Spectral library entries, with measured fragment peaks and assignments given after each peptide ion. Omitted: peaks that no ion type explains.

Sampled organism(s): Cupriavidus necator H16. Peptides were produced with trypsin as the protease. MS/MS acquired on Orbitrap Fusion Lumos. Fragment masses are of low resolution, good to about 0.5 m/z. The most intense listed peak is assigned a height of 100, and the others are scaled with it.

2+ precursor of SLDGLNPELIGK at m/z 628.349
(129.08, 19%) y1-H2O
(173.03, 100%) a2
(182.97, 15%) b2-H2O
(186.07, 12%) y2-H2O
(201.01, 46%) b2
(203.95, 12%) y2
(316.06, 15%) b3
(317.10, 39%) y3
(430.11, 18%) y4
(458.24, 21%) a5
(583.11, 12%) b6-NH3
(656.32, 96%) y6
(657.20, 14%) y6 isotope
(770.34, 75%) y7
(940.40, 44%) y9
(1055.38, 59%) y10
Confidence: firm

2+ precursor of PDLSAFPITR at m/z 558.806
(184.99, 24%) a2
(213.00, 83%) b2
(326.05, 38%) b3
(395.12, 23%) b4-H2O
(486.18, 51%) y4
(633.18, 36%) y5
(704.38, 67%) y6
(791.34, 100%) y7
(792.38, 26%) y7 isotope
(904.42, 78%) y8
(905.43, 30%) y8 isotope
(1019.43, 40%) y9
(1020.48, 15%) y9 isotope
Confidence: firm

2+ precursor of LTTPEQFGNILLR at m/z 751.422
(175.01, 18%) y1
(187.09, 15%) a2
(197.00, 27%) b2-H2O
(214.95, 10%) b2
(298.12, 44%) b3-H2O
(593.74, 59%) y10++
(628.36, 17%) y5
(644.28, 40%) y11++
(685.25, 28%) y6
(832.42, 29%) y7
(960.50, 52%) y8
(1186.57, 100%) y10
(1287.71, 13%) y11
Confidence: firm